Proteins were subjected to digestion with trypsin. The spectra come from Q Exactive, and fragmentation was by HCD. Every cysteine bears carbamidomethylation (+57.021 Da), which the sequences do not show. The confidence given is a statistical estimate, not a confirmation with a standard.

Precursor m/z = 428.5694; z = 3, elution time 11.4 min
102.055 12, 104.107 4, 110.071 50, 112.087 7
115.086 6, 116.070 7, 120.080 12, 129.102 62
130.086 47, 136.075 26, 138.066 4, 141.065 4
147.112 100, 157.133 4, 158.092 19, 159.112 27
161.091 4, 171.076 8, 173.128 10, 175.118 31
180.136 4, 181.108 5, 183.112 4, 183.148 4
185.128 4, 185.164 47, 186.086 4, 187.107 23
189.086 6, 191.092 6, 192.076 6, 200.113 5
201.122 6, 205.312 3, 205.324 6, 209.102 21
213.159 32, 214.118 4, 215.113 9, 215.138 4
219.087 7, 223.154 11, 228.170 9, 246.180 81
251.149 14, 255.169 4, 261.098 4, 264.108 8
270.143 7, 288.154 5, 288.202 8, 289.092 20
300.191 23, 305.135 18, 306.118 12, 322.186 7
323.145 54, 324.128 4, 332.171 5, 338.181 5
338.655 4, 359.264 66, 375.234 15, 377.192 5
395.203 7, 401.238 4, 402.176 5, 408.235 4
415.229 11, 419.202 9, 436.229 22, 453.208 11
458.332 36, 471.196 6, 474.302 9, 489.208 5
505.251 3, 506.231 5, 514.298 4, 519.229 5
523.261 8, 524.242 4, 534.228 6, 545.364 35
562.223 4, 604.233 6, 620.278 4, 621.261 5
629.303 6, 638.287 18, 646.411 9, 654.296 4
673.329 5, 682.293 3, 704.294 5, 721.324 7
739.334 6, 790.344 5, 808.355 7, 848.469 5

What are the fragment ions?
147.112 y1
246.180 y2
359.264 y3
180.136 y3++
458.332 y4
545.364 y5
646.411 y6
848.469 y8
186.086 b2
323.145 b3
436.229 b4
523.261 b5
638.287 b6
739.334 b7
129.102 y1-H2O
130.086 y1-NH3
228.170 y2-H2O
305.135 b3-H2O
306.118 b3-NH3
419.202 b4-NH3
505.251 b5-H2O
506.231 b5-NH3
620.278 b6-H2O
621.261 b6-NH3
721.324 b7-H2O
808.355 b8-H2O
158.092 a2
408.235 a4
159.112 int(SV-CO)
161.091 int(TS-CO)
171.076 int(TS-H2O)
173.128 int(IS-CO)
181.108 int(AH-CO)
183.112 int(IS-H2O)
185.164 int(VI-CO)
187.107 int(SV)
189.086 int(TS)
201.122 int(IS)
209.102 int(AH)
213.159 int(VI)
223.154 int(HI-CO)
251.149 int(HI)
270.143 int(TSV-H2O)
288.154 int(TSV)
300.191 int(SVI)
322.186 int(AHI)
338.181 int(HIS)
401.238 int(TSVI)
453.208 int(HISD)
110.071 imm H

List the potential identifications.
NAHISDTSVIVK, probability 99%